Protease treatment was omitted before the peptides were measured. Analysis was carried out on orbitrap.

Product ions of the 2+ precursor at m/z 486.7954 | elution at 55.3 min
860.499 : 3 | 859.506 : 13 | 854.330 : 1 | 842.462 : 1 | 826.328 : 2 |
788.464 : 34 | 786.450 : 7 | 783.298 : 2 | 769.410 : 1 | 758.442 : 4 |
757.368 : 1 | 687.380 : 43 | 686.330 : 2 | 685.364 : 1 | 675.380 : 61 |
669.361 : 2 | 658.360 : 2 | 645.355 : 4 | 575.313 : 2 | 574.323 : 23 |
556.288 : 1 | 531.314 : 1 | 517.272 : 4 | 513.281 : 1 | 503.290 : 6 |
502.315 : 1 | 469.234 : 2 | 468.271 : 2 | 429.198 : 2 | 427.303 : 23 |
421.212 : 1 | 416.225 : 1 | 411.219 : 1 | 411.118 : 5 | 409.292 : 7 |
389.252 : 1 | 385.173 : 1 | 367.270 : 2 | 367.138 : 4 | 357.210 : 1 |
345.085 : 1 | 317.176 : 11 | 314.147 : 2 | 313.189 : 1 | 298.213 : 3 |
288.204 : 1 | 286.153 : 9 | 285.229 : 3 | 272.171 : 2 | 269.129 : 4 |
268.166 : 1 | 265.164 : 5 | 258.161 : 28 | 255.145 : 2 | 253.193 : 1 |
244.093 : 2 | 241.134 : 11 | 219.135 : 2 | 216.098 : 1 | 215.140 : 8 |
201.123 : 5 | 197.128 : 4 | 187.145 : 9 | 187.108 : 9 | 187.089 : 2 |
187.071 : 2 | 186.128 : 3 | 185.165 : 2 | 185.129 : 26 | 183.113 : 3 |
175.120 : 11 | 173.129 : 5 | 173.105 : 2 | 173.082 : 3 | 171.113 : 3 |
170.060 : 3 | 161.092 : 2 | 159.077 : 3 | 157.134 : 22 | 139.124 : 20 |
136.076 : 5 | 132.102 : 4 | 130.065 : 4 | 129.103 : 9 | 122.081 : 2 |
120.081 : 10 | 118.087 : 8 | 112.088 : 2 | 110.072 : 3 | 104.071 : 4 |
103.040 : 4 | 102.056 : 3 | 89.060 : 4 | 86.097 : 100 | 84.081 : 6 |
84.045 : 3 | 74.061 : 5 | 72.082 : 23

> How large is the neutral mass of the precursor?
Computed: 971.576 Da. Method: (m/z − 1.00728) × 2.

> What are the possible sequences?
1) LAITANTLR: firm

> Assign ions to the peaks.
86.10: immonium L/I; 675.38: y6+; 788.46: y7+; 185.13: b2+; 157.13: a2+; 859.51: y8+; 175.12: y1+; 187.15: IT-CO internal; 215.14: IT internal; 503.29: y4+; 74.06: immonium T; 197.13: IT-H2O internal; 298.21: b3+; 112.09: immonium R-NH3; 658.36: y6-NH3+; 216.10: NT internal; 389.25: y3+; 288.20: y2+

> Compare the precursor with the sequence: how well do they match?
Theory gives m/z 486.7955; the error is then -0.1 ppm.

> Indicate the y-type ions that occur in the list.
y1, y2, y3, y4, y6, y7 and y8.